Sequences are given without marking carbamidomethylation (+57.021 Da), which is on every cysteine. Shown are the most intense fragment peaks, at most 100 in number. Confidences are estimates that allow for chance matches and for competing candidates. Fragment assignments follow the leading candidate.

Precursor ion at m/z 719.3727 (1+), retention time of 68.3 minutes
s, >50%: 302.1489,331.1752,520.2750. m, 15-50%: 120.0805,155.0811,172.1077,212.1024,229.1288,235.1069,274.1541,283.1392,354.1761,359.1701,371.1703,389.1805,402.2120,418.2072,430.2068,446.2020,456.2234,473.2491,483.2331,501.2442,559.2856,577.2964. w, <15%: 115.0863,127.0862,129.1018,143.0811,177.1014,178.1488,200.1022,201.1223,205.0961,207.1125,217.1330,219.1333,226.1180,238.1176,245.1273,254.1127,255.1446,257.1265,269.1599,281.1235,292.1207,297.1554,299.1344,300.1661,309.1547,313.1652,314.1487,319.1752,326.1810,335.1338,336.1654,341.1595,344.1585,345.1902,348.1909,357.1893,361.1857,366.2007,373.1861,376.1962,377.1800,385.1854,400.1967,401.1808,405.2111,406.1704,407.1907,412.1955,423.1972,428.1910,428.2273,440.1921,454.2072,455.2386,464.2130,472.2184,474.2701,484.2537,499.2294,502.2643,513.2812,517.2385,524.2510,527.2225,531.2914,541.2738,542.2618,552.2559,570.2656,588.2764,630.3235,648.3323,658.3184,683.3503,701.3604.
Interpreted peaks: 115.09 a2+; 120.08 Imm-F; 143.08 b2+; 172.11 a3+; 200.10 b3+; 201.12 y2-H2O+; 212.10 int(GPG); 219.13 y2+; 226.12 int(AGP); 269.16 a4+; 283.14 int(AGPG); 297.16 b4+; 302.15 int(PGF); 326.18 a5+; 336.17 b5-H2O+; 348.19 y3-H2O+; 354.18 b5+; 359.17 int(GPGF); 366.20 y3+; 389.18 int(PGFS); 405.21 y4-H2O+; 473.25 a6+; 483.23 b6-H2O+; 501.24 b6+; 502.26 y5-H2O+; 520.28 y5+; 559.29 y6-H2O+; 570.27 b7-H2O+; 577.30 y6+; 588.28 b7+; 630.32 y7-H2O+; 648.33 y7+; 701.36 prec-H2O+
Best match: AAGPGFSL
Match confidence: almost certain, 99%
Calculated mass: 718.3650 Da
Error: +0.6 ppm
Bonds covered: 7 of 7
Measured neutral mass: 718.365 Da

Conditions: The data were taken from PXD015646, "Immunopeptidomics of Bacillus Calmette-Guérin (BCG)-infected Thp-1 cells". Experimental condition: organism: Homo sapiens infected with Mycobacterium bovis BCG; strain: THP-1; material: macrophage-like cells (PMA-differentiated); treatment: infection with BCG-GFP; extract: HLA class I-bound peptides (W6/32 immunoprecipitation); fraction: pooled odd HPLC fractions. Protease: none. Which instrument? Orbitrap Fusion Lumos.